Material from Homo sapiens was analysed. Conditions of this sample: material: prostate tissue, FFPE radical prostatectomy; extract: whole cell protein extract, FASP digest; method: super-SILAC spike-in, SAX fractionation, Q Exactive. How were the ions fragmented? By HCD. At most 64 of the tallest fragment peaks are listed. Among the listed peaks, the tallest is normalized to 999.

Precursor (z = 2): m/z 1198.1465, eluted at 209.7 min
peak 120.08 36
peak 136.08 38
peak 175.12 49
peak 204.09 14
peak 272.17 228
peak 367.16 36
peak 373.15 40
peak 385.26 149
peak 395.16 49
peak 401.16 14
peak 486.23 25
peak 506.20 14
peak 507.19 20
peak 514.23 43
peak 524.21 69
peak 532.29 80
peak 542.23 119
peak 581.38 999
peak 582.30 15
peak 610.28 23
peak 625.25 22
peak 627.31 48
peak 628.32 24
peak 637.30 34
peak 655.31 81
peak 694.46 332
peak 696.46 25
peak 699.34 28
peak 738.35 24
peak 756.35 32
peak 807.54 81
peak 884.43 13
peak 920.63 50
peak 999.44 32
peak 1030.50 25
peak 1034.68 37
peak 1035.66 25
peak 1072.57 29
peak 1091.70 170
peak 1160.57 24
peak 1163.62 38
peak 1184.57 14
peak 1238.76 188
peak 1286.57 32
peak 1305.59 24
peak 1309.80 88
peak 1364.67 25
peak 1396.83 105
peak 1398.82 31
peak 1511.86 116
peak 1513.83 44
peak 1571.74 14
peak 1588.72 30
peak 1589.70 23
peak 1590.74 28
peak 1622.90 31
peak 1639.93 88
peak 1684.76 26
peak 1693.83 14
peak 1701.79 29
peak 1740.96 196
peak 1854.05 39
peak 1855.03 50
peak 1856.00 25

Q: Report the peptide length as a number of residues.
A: Length: 22 residues.

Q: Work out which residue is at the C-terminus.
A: R, arginine.

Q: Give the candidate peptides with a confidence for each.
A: SSGYFITQDSAFGNLILPVLPR (probable)

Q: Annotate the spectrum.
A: 581.38 (y5), 694.46 (y6), 272.17 (y2), 1740.96 (y16), 1238.76 (y11), 1091.70 (y10), 385.26 (y3), 542.23 (b5), 1511.86 (y14), 1396.83 (y13), 1309.80 (y12), 1639.93 (y15), 807.54 (y7), 655.31 (b6), 524.21 (b5-H2O), 920.63 (y8), 395.16 (b4), 175.12 (y1), 514.23 (a5), 1854.05 (y17), 136.08 (Y immonium), 1034.68 (y9), 120.08 (F immonium), 367.16 (a4), 637.30 (b6-H2O), 999.44 (b9), 756.35 (b7), 1286.57 (b12-H2O), 1622.90 (y15-NH3), 1588.72 (b15), 1701.79 (b16), 738.35 (b7-H2O)

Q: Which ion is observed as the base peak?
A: At m/z 581.38: y5, corresponding to the last 5 residues (PVLPR), charge 1+.

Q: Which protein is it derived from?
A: SOSS complex subunit C (INIP, Q9NRY2), residues 79 to 100.